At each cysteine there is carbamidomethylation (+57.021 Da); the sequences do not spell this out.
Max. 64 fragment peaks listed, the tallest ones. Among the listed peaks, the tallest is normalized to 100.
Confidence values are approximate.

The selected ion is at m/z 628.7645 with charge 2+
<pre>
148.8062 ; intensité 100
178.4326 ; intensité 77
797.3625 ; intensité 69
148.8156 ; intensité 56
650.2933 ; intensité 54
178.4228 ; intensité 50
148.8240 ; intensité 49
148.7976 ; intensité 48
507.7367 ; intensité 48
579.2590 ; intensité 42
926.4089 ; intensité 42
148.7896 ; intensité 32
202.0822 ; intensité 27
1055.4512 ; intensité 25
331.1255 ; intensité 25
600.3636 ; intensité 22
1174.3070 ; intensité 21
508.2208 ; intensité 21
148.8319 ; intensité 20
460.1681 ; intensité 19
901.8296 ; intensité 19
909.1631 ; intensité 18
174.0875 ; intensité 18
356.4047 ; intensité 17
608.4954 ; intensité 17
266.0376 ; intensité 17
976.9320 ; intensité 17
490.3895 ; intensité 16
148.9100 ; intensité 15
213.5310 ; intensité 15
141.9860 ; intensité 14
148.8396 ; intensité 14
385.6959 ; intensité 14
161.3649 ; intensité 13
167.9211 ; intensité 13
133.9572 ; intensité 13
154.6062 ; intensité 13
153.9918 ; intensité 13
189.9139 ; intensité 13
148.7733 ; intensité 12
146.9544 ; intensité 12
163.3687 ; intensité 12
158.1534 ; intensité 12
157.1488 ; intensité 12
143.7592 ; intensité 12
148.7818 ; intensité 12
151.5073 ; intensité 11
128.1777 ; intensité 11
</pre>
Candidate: NSEEFAAAM(+15.99)S(+27.99)R
Confidence: probable
Modifications: oxidation on M9 and formylation on S10 | Cleavages seen: 6 of 10 | Protein match: Apolipoprotein B-100 (APOB, P04114) | Precursor neutral mass: 1255.514 Da | Stretches of unproven order: N1-S2, A8-R11
Identified fragments: 797.3625 [y7], 650.2933 [y6], 579.2590 [y5], 926.4089 [y8], 202.0822 [b2], 1055.4512 [y9], 331.1255 [b3], 508.2208 [y4], 460.1681 [b4], 174.0875 [a2]

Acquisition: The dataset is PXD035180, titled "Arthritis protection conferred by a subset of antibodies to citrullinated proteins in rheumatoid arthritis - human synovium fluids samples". Sample from Homo sapiens. The sample: material: synovial fluid, immunoprecipitated; clinical group: rheumatoid arthritis. The digestion used trypsin. Note that the data were acquired on Orbitrap Fusion Lumos with HCD fragmentation.